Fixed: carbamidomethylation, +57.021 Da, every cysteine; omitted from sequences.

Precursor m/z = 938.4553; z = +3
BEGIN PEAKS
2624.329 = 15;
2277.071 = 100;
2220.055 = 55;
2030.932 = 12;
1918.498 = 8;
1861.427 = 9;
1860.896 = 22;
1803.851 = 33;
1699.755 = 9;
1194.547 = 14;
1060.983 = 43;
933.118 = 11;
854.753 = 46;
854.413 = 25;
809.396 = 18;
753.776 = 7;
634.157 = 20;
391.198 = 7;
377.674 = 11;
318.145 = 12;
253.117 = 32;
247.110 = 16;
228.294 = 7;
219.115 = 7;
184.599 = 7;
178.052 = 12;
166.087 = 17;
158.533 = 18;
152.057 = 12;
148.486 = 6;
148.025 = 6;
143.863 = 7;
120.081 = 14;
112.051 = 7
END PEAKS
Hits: {"YLNLSGKDGNRDNAVADGPYVGVNASF": "good"}
Mods: none
Calculated monoisotopic mass: 2812.3416 Da
Cleavages seen: 9 of 26
Observed mass: 2812.344 Da
Fragment annotation: 166.087 = y1; 253.117 = y2; 391.198 = b3; 809.396 = b15²⁺; 1803.851 = b17; 1860.896 = b18; 1060.983 = b20²⁺; 2220.055 = b21; 2277.071 = b22; 318.145 = internal GPY; 120.081 = imm. F

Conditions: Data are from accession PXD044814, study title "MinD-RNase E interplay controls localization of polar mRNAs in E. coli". The sample material stems from Escherichia coli. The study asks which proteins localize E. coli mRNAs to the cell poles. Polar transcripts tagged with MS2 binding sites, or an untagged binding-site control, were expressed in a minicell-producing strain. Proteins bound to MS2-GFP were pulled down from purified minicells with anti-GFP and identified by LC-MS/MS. Sample details: strain: chi1488 (minicell-producing); material: minicells (cell poles); extract: anti-GFP pull-down of MS2-GFP-bound RNA, on-bead tryptic digest. The proteins had been digested by trypsin. The spectra were recorded on Q Exactive Plus. The software merged each recognised isotope cluster into one peak at charge 1.